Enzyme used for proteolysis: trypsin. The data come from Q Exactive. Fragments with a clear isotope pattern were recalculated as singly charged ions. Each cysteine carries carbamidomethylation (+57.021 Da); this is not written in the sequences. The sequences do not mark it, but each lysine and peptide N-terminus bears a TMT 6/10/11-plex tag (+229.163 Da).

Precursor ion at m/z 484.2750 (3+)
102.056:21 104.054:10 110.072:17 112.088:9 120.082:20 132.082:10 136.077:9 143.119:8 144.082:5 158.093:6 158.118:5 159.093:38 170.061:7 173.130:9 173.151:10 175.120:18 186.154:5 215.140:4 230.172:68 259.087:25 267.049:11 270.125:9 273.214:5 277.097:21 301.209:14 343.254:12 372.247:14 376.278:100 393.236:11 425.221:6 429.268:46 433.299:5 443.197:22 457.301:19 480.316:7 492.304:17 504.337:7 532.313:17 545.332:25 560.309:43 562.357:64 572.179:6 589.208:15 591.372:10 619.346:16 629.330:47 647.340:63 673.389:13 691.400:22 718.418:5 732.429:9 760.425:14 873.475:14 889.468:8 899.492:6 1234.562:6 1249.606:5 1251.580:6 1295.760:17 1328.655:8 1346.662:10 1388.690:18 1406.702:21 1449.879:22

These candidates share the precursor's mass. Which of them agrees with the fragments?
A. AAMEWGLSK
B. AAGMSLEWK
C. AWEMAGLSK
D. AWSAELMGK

B, AAGMSLEWK. b and y ions matched: 3 for A, 10 for B, 2 for C and 3 for D.

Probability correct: 0.99
Interpreted peaks:
immonium E	102.056
immonium M	104.054
immonium W	159.093
cleaved tag	230.172
a1	273.214
b1	301.209
b2	372.247
y1	376.278
b3	429.268
a4	532.313
y2-NH3	545.332
b4	560.309
y2	562.357
a5	619.346
b5-H2O	629.330
b5	647.340
y3-H2O	673.389
y3	691.400
a6	732.429
b6	760.425
b7	889.468